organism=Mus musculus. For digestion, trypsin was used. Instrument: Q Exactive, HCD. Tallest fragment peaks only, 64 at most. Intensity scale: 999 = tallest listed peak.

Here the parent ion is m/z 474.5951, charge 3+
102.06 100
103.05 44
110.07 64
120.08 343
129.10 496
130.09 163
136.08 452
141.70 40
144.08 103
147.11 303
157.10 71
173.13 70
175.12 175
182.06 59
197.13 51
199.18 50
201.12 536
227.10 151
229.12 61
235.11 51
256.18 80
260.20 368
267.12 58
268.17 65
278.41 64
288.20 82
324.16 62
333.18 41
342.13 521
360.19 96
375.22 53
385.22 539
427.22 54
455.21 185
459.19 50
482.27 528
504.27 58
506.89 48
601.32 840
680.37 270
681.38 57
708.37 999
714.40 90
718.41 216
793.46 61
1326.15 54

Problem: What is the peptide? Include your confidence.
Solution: RVEPPELPEDLK - secure, 99%

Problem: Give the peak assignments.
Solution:
- 102.06: immonium E
- 129.10: y1-H2O
- 130.09: y1-NH3
- 147.11: y1
- 201.12: int(VE-CO)
- 227.10: int(EP)
- 229.12: int(VE)
- 256.18: b2
- 260.20: y2
- 324.16: int(EPP)
- 342.13: int(PED)
- 385.22: b3
- 455.21: int(LPED)
- 482.27: b4
- 504.27: y4
- 601.32: y5
- 680.37: a6
- 708.37: b6
- 714.40: y6

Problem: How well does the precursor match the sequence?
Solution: That is an error of +5.1 ppm, since the calculated m/z is 474.5927.

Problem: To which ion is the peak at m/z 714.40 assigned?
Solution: That peak, m/z 714.40, is y6: the last 6 residues (LPEDLK), charge 1+.

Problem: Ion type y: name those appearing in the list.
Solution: y1, y2, y4, y5 and y6.